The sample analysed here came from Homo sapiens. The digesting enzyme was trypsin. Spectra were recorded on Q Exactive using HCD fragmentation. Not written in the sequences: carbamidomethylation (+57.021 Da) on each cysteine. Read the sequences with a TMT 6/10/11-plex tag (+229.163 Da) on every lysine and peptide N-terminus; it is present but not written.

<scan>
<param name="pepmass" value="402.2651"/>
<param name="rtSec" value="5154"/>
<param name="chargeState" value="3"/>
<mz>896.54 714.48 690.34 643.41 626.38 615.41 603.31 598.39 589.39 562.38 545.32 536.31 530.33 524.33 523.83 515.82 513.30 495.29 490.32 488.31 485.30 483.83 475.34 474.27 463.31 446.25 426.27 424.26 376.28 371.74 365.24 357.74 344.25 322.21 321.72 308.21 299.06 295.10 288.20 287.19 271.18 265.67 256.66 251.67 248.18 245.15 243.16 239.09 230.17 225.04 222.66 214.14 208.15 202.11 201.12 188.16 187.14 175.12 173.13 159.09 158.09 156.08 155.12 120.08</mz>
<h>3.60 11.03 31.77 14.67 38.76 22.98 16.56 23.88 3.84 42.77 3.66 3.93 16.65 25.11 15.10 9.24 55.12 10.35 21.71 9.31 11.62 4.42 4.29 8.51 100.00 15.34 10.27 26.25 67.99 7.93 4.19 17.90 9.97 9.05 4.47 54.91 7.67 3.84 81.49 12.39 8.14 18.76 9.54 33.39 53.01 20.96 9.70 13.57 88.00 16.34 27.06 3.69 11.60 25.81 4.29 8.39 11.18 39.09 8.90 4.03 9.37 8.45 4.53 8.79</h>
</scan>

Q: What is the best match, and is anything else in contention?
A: RGSIVSK, probability 95%

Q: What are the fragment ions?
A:
m/z 463.31: y2
m/z 230.17: intact tag
m/z 376.28: y1
m/z 513.30: b3-NH3
m/z 562.38: y3
m/z 626.38: b4-NH3
m/z 615.41: a4
m/z 265.67: b3 2+
m/z 530.33: b3
m/z 643.41: b4
m/z 426.27: b2-NH3
m/z 256.66: b3-H2O 2+
m/z 322.21: b4 2+
m/z 371.74: b5 2+

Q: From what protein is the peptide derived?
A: Phosphoribosyl pyrophosphate synthase-associated protein 2 (PRPSAP2, O60256), residues 122 to 128.

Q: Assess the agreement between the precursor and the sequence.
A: The error is +2.5 ppm, given a calculated m/z of 402.2641.

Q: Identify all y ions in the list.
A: y1, y2 and y3.

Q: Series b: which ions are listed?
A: b3, b4 and b5.